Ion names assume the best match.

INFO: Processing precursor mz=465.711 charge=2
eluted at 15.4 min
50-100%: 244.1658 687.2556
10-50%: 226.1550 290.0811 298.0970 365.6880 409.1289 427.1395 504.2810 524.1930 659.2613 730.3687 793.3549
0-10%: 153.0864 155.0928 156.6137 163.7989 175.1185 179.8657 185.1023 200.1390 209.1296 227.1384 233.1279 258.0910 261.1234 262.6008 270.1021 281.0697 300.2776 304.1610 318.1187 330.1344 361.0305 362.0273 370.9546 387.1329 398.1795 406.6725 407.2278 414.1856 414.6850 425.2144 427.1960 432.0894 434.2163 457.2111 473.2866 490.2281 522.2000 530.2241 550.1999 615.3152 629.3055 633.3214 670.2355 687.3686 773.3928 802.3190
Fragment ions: {"y(2) +PK": 244.1658, "y(3) +Y": 407.2278, "y(4) +P": 504.2810, "y(5) +E": 633.3214, "y(6) +C(cam)": 793.3549, "b(2) +HC(cam)": 298.0970, "b(3) +E": 427.1395, "b(4) +P": 524.1930, "b(4)(2+)": 262.6008, "b(5) +Y": 687.2556, "y(2)-18": 226.1550, "y(2)-17": 227.1384, "y(5)-18": 615.3152, "b(3)-18": 409.1289, "a(2)": 270.1021, "a(5)": 659.2613, "int PY-28": 233.1279, "int PY": 261.1234, "int C(cam)E": 290.0811, "int C(cam)EP": 387.1329, "int C(cam)EPY": 550.1999}
Rank 1: HC(cam)EPYPK
ID confidence: confident, 98%
Formula: C41H59N11O12S
Calculated monoisotopic mass: 929.4065 Da
Bonds covered: 5 of 6
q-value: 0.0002
Protein match: Molybdopterin molybdenumtransferase (moeA1, O66448)
Protein positions: 360-366
Order not fixed by the main ion series: P6-K7

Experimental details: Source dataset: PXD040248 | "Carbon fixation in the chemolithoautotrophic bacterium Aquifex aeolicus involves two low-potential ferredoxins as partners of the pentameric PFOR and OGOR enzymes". Biological source: Aquifex aeolicus. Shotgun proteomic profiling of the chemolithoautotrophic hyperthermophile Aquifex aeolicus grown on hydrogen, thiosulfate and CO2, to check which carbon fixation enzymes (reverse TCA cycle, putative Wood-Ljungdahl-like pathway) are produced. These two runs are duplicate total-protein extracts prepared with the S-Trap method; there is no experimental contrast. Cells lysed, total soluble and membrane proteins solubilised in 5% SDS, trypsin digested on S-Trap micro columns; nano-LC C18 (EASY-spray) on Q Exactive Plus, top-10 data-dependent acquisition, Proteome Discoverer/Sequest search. Recorded for this sample: strain: VF5; material: cells; medium: SME mineral medium with thiosulfate under H2/CO2; time: late exponential phase; extract: total protein extract (5% SDS), S-Trap digestion. The digestion used trypsin. The data were collected using HCD fragmentation.